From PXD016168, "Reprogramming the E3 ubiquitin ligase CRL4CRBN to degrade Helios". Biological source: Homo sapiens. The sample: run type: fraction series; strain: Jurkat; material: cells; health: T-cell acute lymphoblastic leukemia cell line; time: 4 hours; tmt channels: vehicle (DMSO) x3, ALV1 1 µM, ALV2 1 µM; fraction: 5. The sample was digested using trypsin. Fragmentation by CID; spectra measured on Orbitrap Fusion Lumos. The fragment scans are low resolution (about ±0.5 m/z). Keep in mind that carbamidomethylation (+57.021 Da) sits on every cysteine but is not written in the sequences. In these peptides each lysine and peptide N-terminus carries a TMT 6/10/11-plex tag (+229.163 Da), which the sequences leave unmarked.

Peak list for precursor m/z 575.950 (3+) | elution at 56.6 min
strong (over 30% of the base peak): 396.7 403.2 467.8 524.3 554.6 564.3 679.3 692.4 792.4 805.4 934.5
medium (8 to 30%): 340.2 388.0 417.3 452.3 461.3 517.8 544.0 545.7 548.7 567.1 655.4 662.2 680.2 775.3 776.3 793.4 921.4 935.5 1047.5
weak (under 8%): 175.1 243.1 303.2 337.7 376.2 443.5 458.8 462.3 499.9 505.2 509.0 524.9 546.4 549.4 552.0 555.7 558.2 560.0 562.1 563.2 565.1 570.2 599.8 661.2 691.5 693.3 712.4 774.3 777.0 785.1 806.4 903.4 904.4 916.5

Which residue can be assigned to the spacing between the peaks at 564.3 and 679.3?
Here the gap is 115.0, a match for aspartate (D) with its residue mass of 115.0.

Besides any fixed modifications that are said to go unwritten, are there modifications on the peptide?
Yes. Reportable: oxidation on M9.

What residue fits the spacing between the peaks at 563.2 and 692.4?
Gap of 129.2 observed, consistent with residue mass 129.0 for glutamate (E).

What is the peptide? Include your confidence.
#1 TMTELEIDM[Oxidation]NQR (99%)

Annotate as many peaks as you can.
y1 at 175.1, y5++ at 340.2, y6++ at 396.7, b5++ at 403.2, y3 at 417.3, y7-H2O++ at 452.3, b6-H2O++ at 458.8, y7++ at 461.3, b6++ at 467.8, y8++ at 517.8, b7++ at 524.3, b3 at 563.2, y4 at 564.3, y4 13C at 565.1, b9++ at 655.4, y5-H2O at 661.2, y5-NH3 at 662.2, y5 at 679.3, y5 13C at 680.2, b4 at 692.4, b4 13C at 693.3, b10++ at 712.4, y6-H2O at 774.3, y6-NH3 at 775.3, b11++ at 776.3, y6 at 792.4, y6 13C at 793.4, b5 at 805.4, b5 13C at 806.4, y7-H2O at 903.4, b6-H2O at 916.5, y7 at 921.4, b6 at 934.5, b6 13C at 935.5, b7 at 1047.5

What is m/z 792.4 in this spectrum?
m/z 792.4: y6, the last 6 residues (IDMNQR), charge 1+.

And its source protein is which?
Ubiquitin carboxyl-terminal hydrolase 5 (USP5, P45974), residues 292 to 303.

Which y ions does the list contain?
y1, y3, y4, y5, y6, y7 and y8.

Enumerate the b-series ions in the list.
b3, b4, b5, b6, b7, b9, b10 and b11.